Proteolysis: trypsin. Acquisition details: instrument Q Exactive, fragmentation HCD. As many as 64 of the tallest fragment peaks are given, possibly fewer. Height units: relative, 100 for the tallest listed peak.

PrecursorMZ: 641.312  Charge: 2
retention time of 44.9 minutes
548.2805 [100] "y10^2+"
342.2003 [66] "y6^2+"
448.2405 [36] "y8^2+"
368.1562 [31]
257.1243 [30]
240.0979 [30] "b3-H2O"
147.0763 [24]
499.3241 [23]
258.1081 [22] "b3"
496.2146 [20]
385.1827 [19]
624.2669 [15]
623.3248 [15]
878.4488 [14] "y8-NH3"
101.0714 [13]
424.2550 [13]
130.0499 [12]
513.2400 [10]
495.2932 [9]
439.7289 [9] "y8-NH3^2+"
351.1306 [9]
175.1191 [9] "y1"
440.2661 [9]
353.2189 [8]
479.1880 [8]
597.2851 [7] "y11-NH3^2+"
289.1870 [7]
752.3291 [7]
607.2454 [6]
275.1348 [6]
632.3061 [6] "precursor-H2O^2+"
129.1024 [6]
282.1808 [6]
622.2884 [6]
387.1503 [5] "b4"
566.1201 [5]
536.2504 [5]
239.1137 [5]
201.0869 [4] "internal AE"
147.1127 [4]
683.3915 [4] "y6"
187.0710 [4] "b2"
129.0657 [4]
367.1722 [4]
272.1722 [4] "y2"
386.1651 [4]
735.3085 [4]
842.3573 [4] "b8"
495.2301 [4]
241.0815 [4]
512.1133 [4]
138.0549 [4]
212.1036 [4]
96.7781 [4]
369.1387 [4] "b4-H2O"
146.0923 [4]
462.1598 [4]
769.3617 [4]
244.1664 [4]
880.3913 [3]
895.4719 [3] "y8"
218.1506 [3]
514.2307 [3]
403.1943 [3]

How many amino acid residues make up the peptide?
A total of 12 residues.

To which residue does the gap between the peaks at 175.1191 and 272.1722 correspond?
Peak-to-peak difference 97.0531; matches proline (P), residue mass 97.0528.

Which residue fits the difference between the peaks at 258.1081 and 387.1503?
Gap: 129.0422 | Match: glutamate (E) | Residue mass: 129.0426

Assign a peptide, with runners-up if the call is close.
ADAEPDSRPAPR
Chance of being right: 99%

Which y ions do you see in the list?
y1, y2, y6, y8 and y10.

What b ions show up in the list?
b2, b3, b4 and b8.

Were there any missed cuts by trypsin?
There are none.

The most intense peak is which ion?
At m/z 548.2805 the ion is y10^2+, which denotes the last 10 residues (AEPDSRPAPR), charge 2+.